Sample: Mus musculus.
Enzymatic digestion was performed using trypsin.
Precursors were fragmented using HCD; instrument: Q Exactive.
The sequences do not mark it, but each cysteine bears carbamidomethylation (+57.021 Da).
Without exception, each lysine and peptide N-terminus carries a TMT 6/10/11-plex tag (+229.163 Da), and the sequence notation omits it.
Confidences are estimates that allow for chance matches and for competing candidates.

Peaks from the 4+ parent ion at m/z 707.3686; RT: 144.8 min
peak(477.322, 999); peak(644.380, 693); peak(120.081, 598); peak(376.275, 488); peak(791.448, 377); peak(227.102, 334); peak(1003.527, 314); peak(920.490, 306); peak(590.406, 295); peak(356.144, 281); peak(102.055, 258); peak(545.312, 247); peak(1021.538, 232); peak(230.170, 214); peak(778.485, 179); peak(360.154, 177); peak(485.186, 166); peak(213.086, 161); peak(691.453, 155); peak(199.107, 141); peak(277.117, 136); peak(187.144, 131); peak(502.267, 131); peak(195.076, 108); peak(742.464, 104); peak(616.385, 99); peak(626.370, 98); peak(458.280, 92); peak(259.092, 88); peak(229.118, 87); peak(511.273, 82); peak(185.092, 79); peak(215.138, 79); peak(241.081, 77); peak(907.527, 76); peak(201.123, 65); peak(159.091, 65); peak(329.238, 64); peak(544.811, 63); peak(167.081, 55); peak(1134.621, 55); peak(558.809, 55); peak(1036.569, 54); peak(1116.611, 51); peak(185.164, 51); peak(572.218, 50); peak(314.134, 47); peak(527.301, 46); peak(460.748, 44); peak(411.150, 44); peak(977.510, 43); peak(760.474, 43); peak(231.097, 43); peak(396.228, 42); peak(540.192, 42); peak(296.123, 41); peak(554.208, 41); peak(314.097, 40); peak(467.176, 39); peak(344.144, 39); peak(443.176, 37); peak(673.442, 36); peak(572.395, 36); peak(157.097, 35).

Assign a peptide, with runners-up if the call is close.
1. VESVFETLVEDSPEEESTLTK [confident, 99%]

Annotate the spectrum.
E immonium 102.055
F immonium 120.081
internal SP-28 157.097
internal SP-18 167.081
internal SP 185.092
internal TL-28 187.144
internal PE-28 199.107
internal VE-28 201.123
internal ET-18 213.086
internal TL 215.138
internal PE 227.102
internal VE 229.118
cleaved tag 230.170
internal ET 231.097
internal EE-18 241.081
internal EE 259.092
internal FE 277.117
internal SPE-18 296.123
internal SPE 314.134
b1 329.238
internal VED 344.144
internal PEE 356.144
y1 376.275
internal SPEE 443.176
b2 458.280
y2 477.322
internal PEEE 485.186
b3-18 527.301
b3 545.312
internal PEEES 572.218
y3-18 572.395
y3 590.406
a4 616.385
b4-18 626.370
b4 644.380
y4-18 673.442
y4 691.453
y5-18 760.474
y5 778.485
b5 791.448
y6 907.527
b6 920.490
b7-18 1003.527
b7 1021.538
y7 1036.569
b8-18 1116.611
b8 1134.621